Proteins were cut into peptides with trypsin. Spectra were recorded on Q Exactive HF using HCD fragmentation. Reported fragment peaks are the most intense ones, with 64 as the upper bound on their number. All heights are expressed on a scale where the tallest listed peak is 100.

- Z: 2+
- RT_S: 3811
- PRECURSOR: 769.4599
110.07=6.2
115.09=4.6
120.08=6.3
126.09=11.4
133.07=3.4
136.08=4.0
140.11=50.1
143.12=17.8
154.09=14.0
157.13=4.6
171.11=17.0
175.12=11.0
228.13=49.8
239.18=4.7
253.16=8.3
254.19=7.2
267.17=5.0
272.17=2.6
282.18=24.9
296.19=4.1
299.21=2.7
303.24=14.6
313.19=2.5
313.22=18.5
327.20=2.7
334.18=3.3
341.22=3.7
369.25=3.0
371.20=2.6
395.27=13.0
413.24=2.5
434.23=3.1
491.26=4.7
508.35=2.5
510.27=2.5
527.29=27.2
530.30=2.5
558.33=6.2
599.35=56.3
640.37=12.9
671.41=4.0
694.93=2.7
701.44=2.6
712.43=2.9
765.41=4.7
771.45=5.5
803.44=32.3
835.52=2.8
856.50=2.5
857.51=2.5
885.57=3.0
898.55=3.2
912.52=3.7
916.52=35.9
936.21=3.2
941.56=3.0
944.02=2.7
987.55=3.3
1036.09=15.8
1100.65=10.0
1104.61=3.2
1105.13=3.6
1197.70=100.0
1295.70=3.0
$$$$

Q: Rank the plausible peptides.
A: GLGLPK[Propionyl]LYLPTGPR
Posterior probability: 0.90

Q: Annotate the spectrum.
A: {"y10": 1197.70, "y10^2": 599.35, "b3": 228.13, "y8": 916.52, "y7": 803.44, "y5": 527.29, "int(PK[Propionyl])": 282.18, "a4": 313.22, "a2": 143.12, "b2": 171.11, "int(LPK[Propionyl])": 395.27, "y6": 640.37, "y1": 175.12, "y9": 1100.65, "int(PK[Propionyl]-CO)": 254.19, "int(PK[Propionyl]LY)": 558.33, "imm Y": 136.08, "int(PK[Propionyl]LYL)": 671.41, "b4": 341.22, "b8": 898.55, "y2": 272.17, "y5-NH3": 510.27, "int(LPK[Propionyl]L)": 508.35}

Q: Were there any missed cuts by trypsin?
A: Zero.

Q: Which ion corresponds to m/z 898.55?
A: The ion b8 accounts for m/z 898.55: the first 8 residues (GLGLPKLY), charge 1+.

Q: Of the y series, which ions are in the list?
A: y1, y2, y5, y6, y7, y8, y9 and y10.

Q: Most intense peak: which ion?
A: The peak at m/z 1197.70 is y10: the last 10 residues (PKLYLPTGPR), charge 1+.